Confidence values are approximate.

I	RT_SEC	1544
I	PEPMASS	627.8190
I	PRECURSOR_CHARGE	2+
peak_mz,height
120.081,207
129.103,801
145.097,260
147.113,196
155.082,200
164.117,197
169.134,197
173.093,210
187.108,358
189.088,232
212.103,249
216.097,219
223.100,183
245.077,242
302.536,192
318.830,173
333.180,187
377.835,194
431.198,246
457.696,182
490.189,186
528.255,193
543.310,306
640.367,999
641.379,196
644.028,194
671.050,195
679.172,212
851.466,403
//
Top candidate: STTNPNPPLGEK (99%)
Formula: C53H87N15O20
Monoisotopic mass: 1253.6252 Da
Precursor mass error: -1.4 ppm
Intensity explained: 40%
Cleavage: one end was not made by the enzyme
Residues the ladder does not order: S1-T2, T3-N4, P5-N6, P8-L9, G10-E11
Fragment annotation:
y1-H2O+ 129.103
y1+ 147.113
b2+ 189.088
y3+ 333.180
y5+ 543.310
y6+ 640.367
y8+ 851.466

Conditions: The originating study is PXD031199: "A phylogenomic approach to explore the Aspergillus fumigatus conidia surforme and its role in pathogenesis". Sample details: material: conidial surface peptides (trypsin shaving); medium: potato dextrose agar. The digest was prepared with trypsin. The instrument in this experiment was Q Exactive HF.